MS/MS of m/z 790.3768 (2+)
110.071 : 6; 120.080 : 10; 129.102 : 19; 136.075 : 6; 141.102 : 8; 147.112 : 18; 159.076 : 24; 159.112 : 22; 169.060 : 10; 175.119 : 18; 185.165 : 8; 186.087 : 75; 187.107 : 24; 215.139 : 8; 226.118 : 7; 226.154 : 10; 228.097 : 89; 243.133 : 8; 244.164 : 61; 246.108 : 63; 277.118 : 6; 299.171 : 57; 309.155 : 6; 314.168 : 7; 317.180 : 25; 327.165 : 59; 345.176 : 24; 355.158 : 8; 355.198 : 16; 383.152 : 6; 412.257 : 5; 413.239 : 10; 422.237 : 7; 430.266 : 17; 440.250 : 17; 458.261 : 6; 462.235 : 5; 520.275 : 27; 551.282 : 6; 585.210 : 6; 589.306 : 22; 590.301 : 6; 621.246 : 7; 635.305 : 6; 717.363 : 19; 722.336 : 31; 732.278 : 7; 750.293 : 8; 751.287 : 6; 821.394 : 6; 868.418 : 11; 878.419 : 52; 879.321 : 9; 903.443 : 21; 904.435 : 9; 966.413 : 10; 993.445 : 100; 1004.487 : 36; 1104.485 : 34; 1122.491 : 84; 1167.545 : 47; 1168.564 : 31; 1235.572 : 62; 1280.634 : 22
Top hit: TGSVLEN(deam)GVSDFEPK, probability 99%
Mods: deamidation on N7
Formula: C68H106N16O27
Precursor mass error: -1.4 ppm
Order not shown by the fragments: T1-G2, F12-E13
Interpreted peaks:
120.080: imm. F
129.102: y1-H2O+
147.112: y1+
159.076: b2+
159.112: internal SV-CO
187.107: internal SV
215.139: internal LE-CO
226.154: y2-H2O+
228.097: b3-H2O+
243.133: internal LE
244.164: y2+
246.108: b3+
277.118: internal FE
317.180: a4+
327.165: b4-H2O+
345.176: b4+
355.198: y3-H2O+
430.266: a5+
440.250: b5-H2O+
458.261: b5+
520.275: y4+
635.305: y5+
722.336: y6+
821.394: y7+
878.419: y8+
993.445: y9+
1104.485: y10-H2O+
1122.491: y10+
1235.572: y11+

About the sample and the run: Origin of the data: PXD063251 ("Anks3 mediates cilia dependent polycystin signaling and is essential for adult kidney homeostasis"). The sample was sourced from Mus musculus. Recorded for this sample: strain: Pkd1 flox/flox; Pax8rtTA; TetOCre; material: primary kidney cell culture; extract: anti-Anks3 immunoprecipitate, 75 kDa gel band. Enzymatic digestion was performed using trypsin. The measurements were made on Q Exactive Plus.